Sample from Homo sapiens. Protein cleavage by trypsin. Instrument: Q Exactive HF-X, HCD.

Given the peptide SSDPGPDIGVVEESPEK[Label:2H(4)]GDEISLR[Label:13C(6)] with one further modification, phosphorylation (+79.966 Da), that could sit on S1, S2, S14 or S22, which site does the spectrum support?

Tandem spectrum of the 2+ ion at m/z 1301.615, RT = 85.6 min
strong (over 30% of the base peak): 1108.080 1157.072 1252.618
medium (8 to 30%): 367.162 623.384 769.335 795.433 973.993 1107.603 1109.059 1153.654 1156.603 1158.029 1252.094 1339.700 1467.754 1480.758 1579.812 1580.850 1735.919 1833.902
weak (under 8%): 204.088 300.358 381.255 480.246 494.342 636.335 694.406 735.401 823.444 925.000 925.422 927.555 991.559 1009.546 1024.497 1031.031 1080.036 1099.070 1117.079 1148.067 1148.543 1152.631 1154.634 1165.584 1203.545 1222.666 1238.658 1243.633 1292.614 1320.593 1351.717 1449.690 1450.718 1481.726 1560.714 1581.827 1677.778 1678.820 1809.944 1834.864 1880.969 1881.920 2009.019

Ion evidence (y5 at 623.384, y7 at 795.433 and y10 at 1153.654) fits S14, not S22. Looking at b8 at 769.335, y17++ at 973.993 and y21++ at 1157.072, the match is with S14, not with S2. It is S14, and not S1, that fits b8 at 769.335, y17++ at 973.993 and y21++ at 1157.072. The modification is on S14: SSDPGPDIGVVEES[Phospho]PEK[Label:2H(4)]GDEISLR[Label:13C(6)].

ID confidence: near certain
Marked peaks: y3 at 381.255, y4 at 494.342, y5 at 623.384, y7 at 795.433, y8 at 927.555, y10 at 1153.654, y12 at 1449.690, y16 at 1833.902, y17++ at 973.993, y19++ at 1080.036, y21++ at 1157.072, b8 at 769.335, b10 at 925.422, b11 at 1024.497, y11-H3PO4 at 1222.666, y12-H3PO4 at 1351.717, y13-H3PO4 at 1480.758, y13-H2O at 1560.714, y14-H3PO4 at 1579.812, y16-H3PO4 at 1735.919, y17-H3PO4++ at 925.000, y21-H3PO4++ at 1108.080, y21-H2O++ at 1148.067, y21-NH3++ at 1148.543, y22-H3PO4++ at 1165.584, precursor-H3PO4++ at 1252.618, precursor-H2O++ at 1292.614, int(DPGP) at 367.162, int(PGPDI) at 480.246